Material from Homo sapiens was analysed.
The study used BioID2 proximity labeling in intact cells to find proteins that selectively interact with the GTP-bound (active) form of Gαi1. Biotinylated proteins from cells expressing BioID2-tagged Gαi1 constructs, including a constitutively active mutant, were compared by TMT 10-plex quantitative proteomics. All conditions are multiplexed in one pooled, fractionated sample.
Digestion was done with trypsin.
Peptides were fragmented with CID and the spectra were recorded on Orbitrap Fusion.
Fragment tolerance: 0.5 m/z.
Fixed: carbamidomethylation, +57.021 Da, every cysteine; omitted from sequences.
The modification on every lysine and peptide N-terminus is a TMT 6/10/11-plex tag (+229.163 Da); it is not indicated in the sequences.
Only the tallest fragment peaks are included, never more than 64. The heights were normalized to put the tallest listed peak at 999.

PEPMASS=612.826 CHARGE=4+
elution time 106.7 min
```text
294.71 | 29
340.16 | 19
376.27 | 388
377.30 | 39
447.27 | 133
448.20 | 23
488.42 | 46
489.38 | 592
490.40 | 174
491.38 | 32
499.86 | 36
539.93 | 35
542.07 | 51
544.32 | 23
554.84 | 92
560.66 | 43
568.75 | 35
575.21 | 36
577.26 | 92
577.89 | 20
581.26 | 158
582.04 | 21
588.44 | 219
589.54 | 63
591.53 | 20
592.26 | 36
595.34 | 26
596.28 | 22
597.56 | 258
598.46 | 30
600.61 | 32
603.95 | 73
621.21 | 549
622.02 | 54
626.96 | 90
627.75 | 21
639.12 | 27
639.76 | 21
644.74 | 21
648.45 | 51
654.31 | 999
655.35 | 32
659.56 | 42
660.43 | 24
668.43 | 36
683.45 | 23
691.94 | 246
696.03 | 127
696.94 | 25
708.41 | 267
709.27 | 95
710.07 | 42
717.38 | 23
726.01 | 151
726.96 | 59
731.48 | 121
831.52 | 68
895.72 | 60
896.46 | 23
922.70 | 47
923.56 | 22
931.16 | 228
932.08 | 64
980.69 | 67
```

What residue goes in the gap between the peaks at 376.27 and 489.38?
The residue mass of leucine or isoleucine (L/I) is 113.08, which matches the gap of 113.11.

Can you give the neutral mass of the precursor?
That works out to 2447.275 Da: (m/z − 1.00728) × 4.

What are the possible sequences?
{"TYVDPHTYEDPNQAVLK": "99%"}

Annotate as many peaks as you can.
y1 = 376.27; y1+i = 377.30; y2 = 489.38; y2+i = 490.40; y13³⁺ = 581.26; y3 = 588.44; y3+i = 589.54; b8²⁺ = 603.95; b9²⁺ = 668.43; b4 = 708.41; b4+i = 709.27; b10²⁺ = 726.01; b12²⁺ = 831.52; b14²⁺ = 931.16

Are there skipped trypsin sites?
None present.

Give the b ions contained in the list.
b4, b8, b9, b10, b12 and b14.